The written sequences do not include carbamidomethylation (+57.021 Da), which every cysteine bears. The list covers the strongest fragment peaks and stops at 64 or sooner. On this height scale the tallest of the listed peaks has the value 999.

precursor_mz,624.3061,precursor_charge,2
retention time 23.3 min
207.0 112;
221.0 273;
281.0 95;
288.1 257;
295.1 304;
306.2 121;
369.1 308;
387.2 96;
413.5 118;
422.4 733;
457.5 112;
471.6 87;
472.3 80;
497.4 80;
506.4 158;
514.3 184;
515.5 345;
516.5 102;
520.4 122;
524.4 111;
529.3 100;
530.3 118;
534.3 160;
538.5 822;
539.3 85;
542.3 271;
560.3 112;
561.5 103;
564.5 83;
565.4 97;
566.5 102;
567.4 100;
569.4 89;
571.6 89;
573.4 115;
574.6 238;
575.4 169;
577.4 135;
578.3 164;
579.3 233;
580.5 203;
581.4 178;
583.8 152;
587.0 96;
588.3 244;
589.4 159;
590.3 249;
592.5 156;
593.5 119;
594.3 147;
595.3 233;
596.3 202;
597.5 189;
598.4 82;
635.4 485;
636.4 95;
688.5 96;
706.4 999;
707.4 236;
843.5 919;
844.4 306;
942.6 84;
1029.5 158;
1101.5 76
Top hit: SMSVHATSTAGAK, probability 0.99
Modified residues: none | Elemental formula: C50H86N16O19S | Calculated mass: 1246.5976 Da | Precursor mass error: +0.0 ppm | Explained intensity: 44% | Bonds covered: 7 of 12 | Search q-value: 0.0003 | Measured neutral mass: 1246.598 Da | Order not fixed by the main ion series: S1-M2, S8-A12
Assigned peaks: b3-H2O = 288.1, b3 = 306.2, b4-H2O = 387.2, y9^2 = 422.4, a5 = 514.3, y11^2 = 515.5, y6 = 534.3, b5 = 542.3, b6-H2O = 595.3, y7 = 635.4, y7 M+1 = 636.4, y8 = 706.4, y8 M+1 = 707.4, y9 = 843.5, y9 M+1 = 844.4, y10 = 942.6, y11 = 1029.5, b12 = 1101.5

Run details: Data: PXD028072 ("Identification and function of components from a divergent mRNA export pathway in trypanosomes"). The sample derives from Trypanosoma cruzi Dm28c. Recorded for this sample: strain: Dm28c; genotype: wild type. The sample was digested using trypsin. MS used: LTQ Orbitrap XL ETD. Low-resolution MS/MS; allow 0.5 m/z on fragment masses.